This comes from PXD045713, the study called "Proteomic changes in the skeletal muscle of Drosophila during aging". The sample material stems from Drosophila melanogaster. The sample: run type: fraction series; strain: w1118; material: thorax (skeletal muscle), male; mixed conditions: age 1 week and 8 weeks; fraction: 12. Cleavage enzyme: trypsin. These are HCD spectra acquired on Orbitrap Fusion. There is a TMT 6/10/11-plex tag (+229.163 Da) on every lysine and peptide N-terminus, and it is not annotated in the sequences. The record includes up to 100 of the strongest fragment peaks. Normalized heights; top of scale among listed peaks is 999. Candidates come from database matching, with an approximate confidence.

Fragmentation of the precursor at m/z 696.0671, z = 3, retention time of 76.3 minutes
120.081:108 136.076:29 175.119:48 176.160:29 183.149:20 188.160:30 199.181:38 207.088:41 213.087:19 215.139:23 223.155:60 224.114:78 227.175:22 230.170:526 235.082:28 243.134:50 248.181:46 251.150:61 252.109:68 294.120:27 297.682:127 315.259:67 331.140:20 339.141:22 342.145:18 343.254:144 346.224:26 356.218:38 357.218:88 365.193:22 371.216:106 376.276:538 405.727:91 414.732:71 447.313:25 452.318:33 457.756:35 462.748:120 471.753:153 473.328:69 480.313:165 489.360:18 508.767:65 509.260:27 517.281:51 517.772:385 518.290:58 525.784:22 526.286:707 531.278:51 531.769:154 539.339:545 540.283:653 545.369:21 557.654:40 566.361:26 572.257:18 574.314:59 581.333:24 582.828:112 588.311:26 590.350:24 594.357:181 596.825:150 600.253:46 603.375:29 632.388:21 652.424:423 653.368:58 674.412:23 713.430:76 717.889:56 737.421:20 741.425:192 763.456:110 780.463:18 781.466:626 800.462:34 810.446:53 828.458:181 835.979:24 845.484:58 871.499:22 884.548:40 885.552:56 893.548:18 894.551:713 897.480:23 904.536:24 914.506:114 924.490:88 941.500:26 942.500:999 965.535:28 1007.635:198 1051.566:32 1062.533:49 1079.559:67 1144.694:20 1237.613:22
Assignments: y1+ +K 376.276, y2+ +Y 539.339, y3+ +L 652.424, y4+ +E 781.466, y5+ +I 894.551, y6+ +L 1007.635, y7+ +H 1144.694, b1+ +L 343.254, b2+ +H 480.313, b3+ +N 594.357, b3++ 297.682, b4+ +F 741.425, b4++ 371.216, b5+ +S 828.458, b5++ 414.732, b6+ +N 942.500, b6++ 471.753, b7+ +H 1079.559, b7++ 540.283, b8++ +L 596.825, b9++ +I 653.368, b10++ +E 717.889, y4-H2O+ 763.456, b5-H2O+ 810.446, b5-H2O++ 405.727, b6-H2O+ 924.490, b6-H2O++ 462.748, b7-NH3+ 1062.533, b7-H2O++ 531.278, b7-NH3++ 531.769, b8-NH3++ 588.311, a1+ 315.259, a2+ 452.318, a3+ 566.361, a4+ 713.430, a5+ 800.462, a6+ 914.506, a7+ 1051.566, internal LI-CO 199.181, internal IE-CO 215.139, internal HL-CO 223.155, internal HN-CO 224.114, internal LI 227.175, internal IE 243.134, internal HL 251.150, internal HN 252.109, internal SNH 339.141, internal LIE 356.218, internal NHL 365.193, F immonium 120.081, Y immonium 136.076, tag ion 230.170
Suggested sequence: LHNFSNHLIELYK
P(correct): 99%
Modified residues: only the fixed ones
Calculated monoisotopic mass: 2085.1777 Da
Precursor mass error: +0.9 ppm
Intensity explained: 76%
Bond coverage: 12 of 12
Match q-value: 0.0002
Protein: Rhythmically expressed gene 2 protein (Reg-2, Q94915)
Location: 97-109
Organism: Drosophila melanogaster
Residues whose order the peaks leave open: none